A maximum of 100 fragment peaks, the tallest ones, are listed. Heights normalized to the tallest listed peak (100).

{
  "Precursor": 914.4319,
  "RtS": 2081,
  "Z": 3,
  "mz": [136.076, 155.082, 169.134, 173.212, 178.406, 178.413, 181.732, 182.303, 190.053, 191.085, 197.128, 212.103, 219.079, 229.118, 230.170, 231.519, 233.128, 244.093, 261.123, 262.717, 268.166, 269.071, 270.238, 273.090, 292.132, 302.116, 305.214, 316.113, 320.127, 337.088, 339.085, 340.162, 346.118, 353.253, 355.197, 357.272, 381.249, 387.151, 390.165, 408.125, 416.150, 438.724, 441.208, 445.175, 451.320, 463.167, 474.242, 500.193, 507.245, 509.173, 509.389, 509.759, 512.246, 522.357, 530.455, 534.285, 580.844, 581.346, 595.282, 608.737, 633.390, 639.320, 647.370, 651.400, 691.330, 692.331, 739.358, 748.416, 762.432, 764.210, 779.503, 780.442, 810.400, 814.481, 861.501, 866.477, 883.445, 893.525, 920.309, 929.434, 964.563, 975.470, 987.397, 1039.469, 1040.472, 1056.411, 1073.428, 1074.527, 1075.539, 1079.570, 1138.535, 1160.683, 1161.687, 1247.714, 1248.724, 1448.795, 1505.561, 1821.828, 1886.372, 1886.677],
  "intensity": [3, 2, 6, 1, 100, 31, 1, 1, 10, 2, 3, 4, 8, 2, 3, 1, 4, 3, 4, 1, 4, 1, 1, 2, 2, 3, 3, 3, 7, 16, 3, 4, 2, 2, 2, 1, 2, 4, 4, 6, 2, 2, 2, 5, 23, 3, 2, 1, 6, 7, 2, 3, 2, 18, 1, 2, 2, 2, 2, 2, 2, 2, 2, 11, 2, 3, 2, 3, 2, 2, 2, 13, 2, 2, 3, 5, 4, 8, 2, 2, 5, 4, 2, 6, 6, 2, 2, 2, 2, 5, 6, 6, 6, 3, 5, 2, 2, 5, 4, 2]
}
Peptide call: (ac)-M(ox)M(ox)ATPNQTAC(cam)NAESPVALEEAK(tmtpro) - 99%
Modified residues: acetylation on the N-terminus, oxidation on M1, oxidation on M2, carbamidomethylation on C10 and a TMTpro tag on K22 | Molecular formula: C106[13C]7H186N28[15N]2O42S3 | Theoretical neutral mass: 2740.2679 Da | Error: +2.2 ppm | Share of listed intensity explained: 36% | Bond coverage: 12 of 21 | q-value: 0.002 | Source protein: Protein HEXIM2 (HEXIM2, Q96MH2) | Location: 1-22 | Observed mass: 2740.274 Da
What each peak is:
190.05	b1
268.17	internal PVA
273.09	b2-64
302.12	internal M(ox)AT-18
305.21	intact tag
320.13	internal M(ox)AT
337.09	b2
340.16	internal PNQ
346.12	internal AC(cam)N
355.20	internal SPVA
381.25	internal PVAL
408.13	b3
441.21	internal TPNQ
445.18	b4-64
451.32	y1
509.17	b4
512.25	internal PNQTA
522.36	y2
580.84	y8^2+
581.35	y8^2+ 13C
633.39	y3-18
651.40	y3
762.43	y4-18
780.44	y4
893.53	y5
964.56	y6
1160.68	y8
1161.69	y8 13C
1247.71	y9

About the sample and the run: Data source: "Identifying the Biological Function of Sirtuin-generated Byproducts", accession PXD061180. Species of origin: Homo sapiens. Sample details: strain: HCT116; material: cell lysate; extract: soluble fraction after 48-58 °C heat gradient; multiplexed treatments: water control, O-acetyl-ADP-ribose, ADP-ribose, nicotinamide, NAD, AMP (1 mM each). The sample was digested using trypsin. Tandem mass spectra were obtained on Orbitrap Fusion Lumos by means of HCD fragmentation.